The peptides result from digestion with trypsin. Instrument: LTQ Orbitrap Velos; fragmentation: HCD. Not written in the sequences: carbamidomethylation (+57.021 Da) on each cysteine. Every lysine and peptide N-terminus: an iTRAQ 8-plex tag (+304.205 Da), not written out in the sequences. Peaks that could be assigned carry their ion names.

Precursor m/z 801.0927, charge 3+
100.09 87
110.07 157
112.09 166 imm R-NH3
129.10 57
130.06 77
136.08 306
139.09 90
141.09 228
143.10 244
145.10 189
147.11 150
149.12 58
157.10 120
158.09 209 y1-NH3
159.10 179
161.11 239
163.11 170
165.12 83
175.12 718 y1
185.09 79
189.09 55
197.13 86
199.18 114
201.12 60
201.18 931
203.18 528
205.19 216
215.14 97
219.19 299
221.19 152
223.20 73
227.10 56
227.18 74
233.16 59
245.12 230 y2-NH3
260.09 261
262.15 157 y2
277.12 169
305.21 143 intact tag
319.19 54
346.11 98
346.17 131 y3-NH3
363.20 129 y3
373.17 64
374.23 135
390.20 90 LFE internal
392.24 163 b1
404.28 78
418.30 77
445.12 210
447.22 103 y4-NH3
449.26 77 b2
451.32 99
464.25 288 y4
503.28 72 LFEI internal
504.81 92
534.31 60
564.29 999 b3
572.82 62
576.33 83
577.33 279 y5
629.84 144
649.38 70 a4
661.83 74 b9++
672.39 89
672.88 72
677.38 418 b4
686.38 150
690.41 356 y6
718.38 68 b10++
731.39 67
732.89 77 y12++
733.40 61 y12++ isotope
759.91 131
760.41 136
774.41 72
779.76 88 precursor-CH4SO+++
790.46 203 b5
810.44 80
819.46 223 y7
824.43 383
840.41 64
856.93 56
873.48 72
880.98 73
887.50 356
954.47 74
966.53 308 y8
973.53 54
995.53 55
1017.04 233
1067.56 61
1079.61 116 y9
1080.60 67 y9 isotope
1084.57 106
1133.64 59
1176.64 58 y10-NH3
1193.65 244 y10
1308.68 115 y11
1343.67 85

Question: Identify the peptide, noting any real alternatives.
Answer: {"SGDLLM(ox)RDNLFEIITTSR": "very strong, 99%"}

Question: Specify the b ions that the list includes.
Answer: b1, b2, b3, b4, b5, b9 and b10.

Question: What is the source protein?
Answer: RCG43087, isoform CRA_a (Plekha2, A6IW22, Rattus norvegicus), residues 258 to 275.

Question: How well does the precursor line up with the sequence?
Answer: Expected m/z 801.0948; deviation -2.6 ppm.

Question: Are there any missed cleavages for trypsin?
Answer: Uncut after R7; total 1.